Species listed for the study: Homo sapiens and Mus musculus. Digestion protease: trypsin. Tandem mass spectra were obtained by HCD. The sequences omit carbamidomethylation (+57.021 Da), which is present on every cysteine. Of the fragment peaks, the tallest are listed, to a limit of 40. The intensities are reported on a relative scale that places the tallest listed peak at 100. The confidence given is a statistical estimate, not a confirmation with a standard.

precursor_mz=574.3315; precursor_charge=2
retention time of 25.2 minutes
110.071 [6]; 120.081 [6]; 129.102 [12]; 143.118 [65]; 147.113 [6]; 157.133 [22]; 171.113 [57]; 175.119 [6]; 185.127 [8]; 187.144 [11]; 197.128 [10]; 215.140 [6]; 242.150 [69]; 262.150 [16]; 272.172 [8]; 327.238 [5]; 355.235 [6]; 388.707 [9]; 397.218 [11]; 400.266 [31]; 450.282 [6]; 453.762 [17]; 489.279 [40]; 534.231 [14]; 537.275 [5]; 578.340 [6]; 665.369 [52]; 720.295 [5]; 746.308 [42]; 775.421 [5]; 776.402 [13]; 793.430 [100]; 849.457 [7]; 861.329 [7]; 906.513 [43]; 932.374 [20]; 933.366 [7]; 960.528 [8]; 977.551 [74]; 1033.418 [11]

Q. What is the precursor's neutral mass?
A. 1146.648 Da, obtained as 2 × (m/z − 1.00728).

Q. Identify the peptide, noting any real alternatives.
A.
* AVAIQSQFRK	secure

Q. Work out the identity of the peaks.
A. 120.081 immonium F, 129.102 y1-H2O, 143.118 a2, 147.113 y1, 157.133 AI-CO internal, 171.113 b2, 185.127 AI internal, 242.150 b3, 327.238 a4, 355.235 b4, 388.707 y6-NH3++, 397.218 y6++, 450.282 y3, 453.762 y7++, 489.279 y8++, 578.340 y4, 665.369 y5, 775.421 y6-H2O, 776.402 y6-NH3, 793.430 y6, 906.513 y7, 960.528 y8-NH3, 977.551 y8

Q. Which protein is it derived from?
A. Calmodulin regulator protein PCP4 (PCP4, P48539, Homo sapiens), residues 43 to 52; the same sequence is also encoded elsewhere (other genes: 2).

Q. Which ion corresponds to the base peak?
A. At m/z 793.430: y6, corresponding to the last 6 residues (QSQFRK), charge 1+.